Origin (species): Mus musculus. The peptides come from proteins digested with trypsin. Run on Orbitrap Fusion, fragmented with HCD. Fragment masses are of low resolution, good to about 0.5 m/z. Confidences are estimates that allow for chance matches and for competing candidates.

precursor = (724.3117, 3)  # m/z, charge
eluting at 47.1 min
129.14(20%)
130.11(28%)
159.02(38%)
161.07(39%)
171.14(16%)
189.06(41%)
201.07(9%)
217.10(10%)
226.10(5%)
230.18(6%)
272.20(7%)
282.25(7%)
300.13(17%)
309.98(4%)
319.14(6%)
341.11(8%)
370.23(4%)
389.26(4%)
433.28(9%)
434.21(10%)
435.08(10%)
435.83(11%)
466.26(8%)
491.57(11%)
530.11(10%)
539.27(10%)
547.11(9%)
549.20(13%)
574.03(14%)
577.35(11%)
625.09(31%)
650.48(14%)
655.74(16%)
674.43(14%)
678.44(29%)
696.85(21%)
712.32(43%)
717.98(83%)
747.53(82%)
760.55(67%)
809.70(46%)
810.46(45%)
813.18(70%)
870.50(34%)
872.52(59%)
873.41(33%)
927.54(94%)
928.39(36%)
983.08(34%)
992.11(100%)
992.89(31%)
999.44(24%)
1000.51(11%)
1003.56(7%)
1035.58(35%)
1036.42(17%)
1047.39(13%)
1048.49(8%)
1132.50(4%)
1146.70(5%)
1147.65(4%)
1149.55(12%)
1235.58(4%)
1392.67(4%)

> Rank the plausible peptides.
1. TSEDNMTDMVTHMPDRYK, probability 0.99

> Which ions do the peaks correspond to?
y3 466.26; y6 809.70; y8 1047.39; y9 1146.70; y9++ 574.03; y11 1392.67; y11++ 696.85; y13++ 813.18; y15++ 927.54; y16++ 992.11; y17++ 1035.58; b2 189.06; b4 433.28; b5 547.11; y1-H2O 129.14; y1-NH3 130.11; b2-H2O 171.14; b3-H2O 300.13; a2 161.07; y5 or b6 678.44; y12++ or b13++ 747.53; y8 13C 1048.49; y9 13C 1147.65

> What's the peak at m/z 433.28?
You are looking at b4 at m/z 433.28, which corresponds to the first 4 residues (TSED), charge 1+.

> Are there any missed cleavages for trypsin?
It contains 1, located after R16.

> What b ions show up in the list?
b2, b4 and b5.

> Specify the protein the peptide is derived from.
Rho GTPase-activating protein 23 (Arhgap23, Q69ZH9), residues 1063 to 1080.